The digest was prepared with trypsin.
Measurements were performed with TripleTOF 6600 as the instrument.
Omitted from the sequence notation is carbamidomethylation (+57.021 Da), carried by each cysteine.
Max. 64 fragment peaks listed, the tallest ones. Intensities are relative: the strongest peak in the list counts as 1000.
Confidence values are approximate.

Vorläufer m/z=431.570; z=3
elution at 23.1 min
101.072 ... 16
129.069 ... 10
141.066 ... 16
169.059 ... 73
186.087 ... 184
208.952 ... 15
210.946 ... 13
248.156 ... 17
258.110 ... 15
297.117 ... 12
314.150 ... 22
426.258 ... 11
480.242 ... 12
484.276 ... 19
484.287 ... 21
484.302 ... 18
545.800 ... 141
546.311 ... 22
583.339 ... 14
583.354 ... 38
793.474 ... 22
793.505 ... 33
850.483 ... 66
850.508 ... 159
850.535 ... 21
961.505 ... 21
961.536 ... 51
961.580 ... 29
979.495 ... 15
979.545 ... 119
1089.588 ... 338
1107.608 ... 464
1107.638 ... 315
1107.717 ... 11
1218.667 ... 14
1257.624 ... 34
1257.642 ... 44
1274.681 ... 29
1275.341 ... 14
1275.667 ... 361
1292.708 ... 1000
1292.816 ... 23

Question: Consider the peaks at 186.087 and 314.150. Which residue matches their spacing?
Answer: The peaks are 128.063 apart, matching glutamine (Q) with residue mass 128.059.

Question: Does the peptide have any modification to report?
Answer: No, none.

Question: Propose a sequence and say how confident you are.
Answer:
#1 GQQEGPIVHVTK - 0.99

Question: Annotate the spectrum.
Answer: 248.156 = y2, 484.287 = y4, 583.354 = y5, 793.505 = y7, 850.508 = y8, 979.545 = y9, 1107.608 = y10, 186.087 = b2, 314.150 = b3, 961.536 = y9-H2O, 1089.588 = y10-H2O, 545.800 = y10-NH3(2+), 1218.667 = y11-NH3, 169.059 = b2-NH3, 297.117 = b3-NH3, 258.110 = internal QE, 101.072 = imm Q

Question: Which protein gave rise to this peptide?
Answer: Vicilin-like seed storage protein At2g28490 (LOC107954241, A0A1U8P4G8), residues 269 to 280; it is shared, with other genes numbering 1.

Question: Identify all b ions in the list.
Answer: b2 and b3.